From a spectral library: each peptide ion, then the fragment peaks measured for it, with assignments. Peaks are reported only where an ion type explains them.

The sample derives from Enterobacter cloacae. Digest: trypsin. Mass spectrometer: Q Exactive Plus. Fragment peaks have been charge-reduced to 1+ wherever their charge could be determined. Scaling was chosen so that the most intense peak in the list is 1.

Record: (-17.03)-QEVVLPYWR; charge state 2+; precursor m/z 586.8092
84.045 : 0.02 (a1)
86.097 : 0.30 (imm L/I)
102.055 : 0.03 (imm E)
136.076 : 0.02 (imm Y)
159.092 : 0.04 (imm W)
171.149 : 0.04 (VV-CO internal)
175.119 : 0.10 (y1)
199.144 : 0.02 (VV internal)
233.129 : 0.02 (PY-CO internal)
241.081 : 0.02 (b2)
261.123 : 0.02 (PY internal)
312.156 : 0.09 (a3)
340.150 : 0.29 (b3)
344.172 : 0.03 (y2-NH3)
361.199 : 0.03 (y2)
411.225 : 0.15 (a4)
439.219 : 0.15 (b4)
447.203 : 0.02 (PYW internal)
524.262 : 0.04 (y3)
604.287 : 0.06 (y4-NH3)
621.315 : 1.00 (y4)
717.375 : 0.02 (y5-NH3)
734.399 : 0.37 (y5)
833.467 : 0.11 (y6)
Est. probability: 99%

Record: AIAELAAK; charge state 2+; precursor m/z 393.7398
84.045 : 0.06 (imm E-H2O)
84.082 : 0.07 (imm K-NH3)
86.097 : 0.82 (imm L/I)
102.056 : 0.05 (imm E)
129.103 : 0.10 (y1-H2O)
130.087 : 0.04 (y1-NH3)
147.113 : 0.08 (y1)
157.134 : 1.00 (a2)
173.093 : 0.02 (AE-CO internal)
185.129 : 0.23 (b2)
201.087 : 0.08 (AE internal)
218.150 : 0.13 (y2)
256.166 : 0.02 (b3)
289.187 : 0.12 (y3)
314.171 : 0.14 (IAE internal)
357.214 : 0.02 (a4)
385.209 : 0.10 (b4)
402.272 : 0.12 (y4)
531.316 : 0.07 (y5)
602.352 : 0.63 (y6)
Est. probability: 99%

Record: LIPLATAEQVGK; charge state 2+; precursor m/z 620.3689
86.097 : 0.50 (imm L/I)
101.072 : 0.04 (imm Q)
102.056 : 0.03 (imm E)
129.103 : 0.11 (y1-H2O)
130.087 : 0.04 (y1-NH3)
147.113 : 0.07 (y1)
183.150 : 0.59 (IP-CO internal)
199.181 : 0.37 (a2)
204.135 : 0.09 (y2)
211.145 : 0.35 (IP internal)
227.176 : 0.08 (b2)
228.135 : 0.03 (QV internal)
282.182 : 0.14 (PLA internal)
303.204 : 0.06 (y3)
383.231 : 0.04 (PLAT internal)
431.264 : 0.05 (y4)
560.305 : 0.06 (y5)
631.342 : 0.22 (y6)
732.390 : 0.27 (y7)
785.417 : 0.03 (y8-H2O)
803.427 : 0.78 (y8)
916.512 : 0.25 (y9)
995.556 : 0.13 (y10-H2O)
1013.566 : 1.00 (y10)
Est. probability: 99%

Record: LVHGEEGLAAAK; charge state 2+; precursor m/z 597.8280
84.082 : 0.05 (imm K-NH3)
86.097 : 0.08 (imm L/I)
110.072 : 0.26 (imm H)
129.103 : 0.11 (y1-H2O)
130.087 : 0.05 (y1-NH3)
147.113 : 0.10 (y1)
185.166 : 0.09 (a2)
195.089 : 0.04 (HG internal)
200.140 : 0.02 (y2-H2O)
218.151 : 0.08 (y2)
237.136 : 0.02 (VH internal)
289.188 : 0.06 (y3)
332.209 : 0.04 (b3-H2O)
350.220 : 0.11 (b3)
360.225 : 0.04 (y4)
530.332 : 0.03 (y6)
659.376 : 0.03 (y7)
722.349 : 0.03 (b7)
788.419 : 0.04 (y8)
835.439 : 0.03 (b8)
845.439 : 0.29 (y9)
906.471 : 0.05 (b9)
964.493 : 0.03 (y10-H2O)
977.510 : 0.03 (b10)
982.499 : 1.00 (y10)
1081.568 : 0.07 (y11)
Est. probability: 99%

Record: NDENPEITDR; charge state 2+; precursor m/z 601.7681
84.045 : 0.12 (imm E-H2O)
86.097 : 0.44 (imm L/I)
87.056 : 0.15 (a1)
112.088 : 0.21 (imm R-NH3)
158.093 : 0.18 (y1-NH3)
175.119 : 1.00 (y1)
230.078 : 0.31 (b2)
359.121 : 0.15 (b3)
365.691 : 0.17 (y6²⁺)
391.194 : 0.13 (y3)
730.376 : 0.95 (y6)
844.417 : 0.31 (y7)
973.455 : 0.13 (y8)
Est. probability: 99%